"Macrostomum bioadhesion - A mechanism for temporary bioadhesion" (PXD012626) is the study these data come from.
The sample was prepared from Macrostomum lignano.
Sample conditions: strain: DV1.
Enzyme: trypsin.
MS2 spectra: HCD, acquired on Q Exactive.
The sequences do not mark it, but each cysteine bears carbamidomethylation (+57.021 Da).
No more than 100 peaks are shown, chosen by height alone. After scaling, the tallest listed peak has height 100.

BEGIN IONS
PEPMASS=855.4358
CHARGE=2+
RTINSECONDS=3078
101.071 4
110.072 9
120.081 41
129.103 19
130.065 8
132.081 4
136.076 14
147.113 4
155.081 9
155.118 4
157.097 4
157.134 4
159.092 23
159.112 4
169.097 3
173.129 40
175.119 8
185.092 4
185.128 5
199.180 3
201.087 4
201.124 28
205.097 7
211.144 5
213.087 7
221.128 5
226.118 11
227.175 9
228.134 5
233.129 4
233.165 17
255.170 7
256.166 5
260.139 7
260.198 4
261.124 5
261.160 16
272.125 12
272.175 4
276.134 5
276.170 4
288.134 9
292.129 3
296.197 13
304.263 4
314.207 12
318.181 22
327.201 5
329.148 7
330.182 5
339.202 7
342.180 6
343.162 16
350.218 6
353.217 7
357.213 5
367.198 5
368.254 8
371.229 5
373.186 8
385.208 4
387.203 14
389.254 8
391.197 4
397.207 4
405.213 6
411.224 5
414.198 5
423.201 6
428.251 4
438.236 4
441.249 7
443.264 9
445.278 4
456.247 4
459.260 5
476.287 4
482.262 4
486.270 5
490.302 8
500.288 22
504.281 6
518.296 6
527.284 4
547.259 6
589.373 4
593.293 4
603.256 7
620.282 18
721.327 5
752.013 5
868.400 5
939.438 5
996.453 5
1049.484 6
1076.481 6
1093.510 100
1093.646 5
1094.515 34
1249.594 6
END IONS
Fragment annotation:
ion	m/z
y1	175.119
y5	620.282
y6	721.327
y7	868.400
y8	939.438
y9	996.453
y10	1093.510
y10²⁺	547.259
y12	1249.594
b2	201.124
b3	314.207
b5	518.296
y5-NH3	603.256
y10-NH3	1076.481
b3-H2O	296.197
b4-H2O	443.264
b5-H2O	500.288
a2	173.129
a5	490.302
internal-PGA	226.118
internal-GAF	276.134
internal-LFG	318.181
internal-PGAF	373.186
immonium F	120.081
y10 13C	1094.515
Sequence: SILFGVPGAFTPTCSR
Estimated probability: 99%
Other contenders: none close
Modifications: only the fixed ones
Chemical formula: C77H120N20O22S
Monoisotopic mass: 1708.8607 Da
Intensity explained: 47%
Bond coverage: 11 of 15
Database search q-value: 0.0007
Observed mass: 1708.857 Da
Order taken from the database: S1-I2, P12-S15